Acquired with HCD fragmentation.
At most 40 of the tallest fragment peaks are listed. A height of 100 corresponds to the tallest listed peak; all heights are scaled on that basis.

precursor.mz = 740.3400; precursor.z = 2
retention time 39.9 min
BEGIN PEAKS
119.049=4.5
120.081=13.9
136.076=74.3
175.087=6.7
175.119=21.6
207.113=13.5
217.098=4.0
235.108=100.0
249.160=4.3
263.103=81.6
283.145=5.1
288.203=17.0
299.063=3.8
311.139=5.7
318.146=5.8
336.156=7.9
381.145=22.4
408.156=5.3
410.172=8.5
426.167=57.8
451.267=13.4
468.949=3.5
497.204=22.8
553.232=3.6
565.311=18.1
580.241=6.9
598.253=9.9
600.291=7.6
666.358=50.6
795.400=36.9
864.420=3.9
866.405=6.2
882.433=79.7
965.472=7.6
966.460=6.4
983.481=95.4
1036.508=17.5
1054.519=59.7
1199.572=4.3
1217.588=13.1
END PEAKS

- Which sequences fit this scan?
  DFYATSETNYIR - 99%

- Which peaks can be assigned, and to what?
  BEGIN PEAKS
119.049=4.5 n/a
120.081=13.9 F immonium
136.076=74.3 Y immonium
175.087=6.7 n/a
175.119=21.6 y1+
207.113=13.5 n/a
217.098=4.0 n/a
235.108=100.0 a2+
249.160=4.3 n/a
263.103=81.6 b2+
283.145=5.1 internal-FY-CO
288.203=17.0 y2+
299.063=3.8 n/a
311.139=5.7 internal-FY
318.146=5.8 internal-YAT-H2O
336.156=7.9 internal-YAT
381.145=22.4 n/a
408.156=5.3 b3-H2O+
410.172=8.5 n/a
426.167=57.8 b3+
451.267=13.4 y3+
468.949=3.5 n/a
497.204=22.8 b4+
553.232=3.6 n/a
565.311=18.1 y4+
580.241=6.9 b5-H2O+
598.253=9.9 b5+
600.291=7.6 y10-H2O++
666.358=50.6 y5+
795.400=36.9 y6+
864.420=3.9 y7-H2O+
866.405=6.2 n/a
882.433=79.7 y7+
965.472=7.6 y8-H2O+
966.460=6.4 y8-NH3+
983.481=95.4 y8+
1036.508=17.5 y9-H2O+
1054.519=59.7 y9+
1199.572=4.3 y10-H2O+
1217.588=13.1 y10+
END PEAKS